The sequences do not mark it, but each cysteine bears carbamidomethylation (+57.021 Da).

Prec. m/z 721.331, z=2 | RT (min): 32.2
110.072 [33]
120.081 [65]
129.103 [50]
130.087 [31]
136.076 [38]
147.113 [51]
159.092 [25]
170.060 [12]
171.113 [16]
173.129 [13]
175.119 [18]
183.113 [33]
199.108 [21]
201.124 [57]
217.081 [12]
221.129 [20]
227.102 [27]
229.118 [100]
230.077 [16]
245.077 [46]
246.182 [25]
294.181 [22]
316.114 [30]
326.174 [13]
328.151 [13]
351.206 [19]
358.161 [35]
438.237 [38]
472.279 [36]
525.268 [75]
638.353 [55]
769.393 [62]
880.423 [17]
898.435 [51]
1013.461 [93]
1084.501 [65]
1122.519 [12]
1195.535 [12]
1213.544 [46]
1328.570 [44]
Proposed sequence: LDEADEMLSSGFK (near certain, 99%)
Matched intensity: 74%
Backbone bonds with an ion: 12 of 12
Protein's organism: Saccharomyces cerevisiae
Observed mass: 1440.647 Da
Peptide ends: one end was not made by the enzyme
Order not fixed by the main ion series: none
Peak assignments:
y1: 147.113
y2: 294.181
y3: 351.206
y4: 438.237
y5: 525.268
y6: 638.353
y7: 769.393
y8: 898.435
y9: 1013.461
y10: 1084.501
y11: 1213.544
y12: 1328.570
b2: 229.118
b3: 358.161
y1-H2O: 129.103
y1-NH3: 130.087
y8-H2O: 880.423
y11-H2O: 1195.535
a2: 201.124
internal DE-CO: 217.081
internal DE: 245.077
internal DEA: 316.114
immonium F: 120.081

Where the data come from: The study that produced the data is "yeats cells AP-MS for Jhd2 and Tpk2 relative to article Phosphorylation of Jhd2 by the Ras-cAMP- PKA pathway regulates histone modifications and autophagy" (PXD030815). Source organism: Saccharomyces cerevisiae. Digest: trypsin. Acquisition: HCD on Q Exactive HF.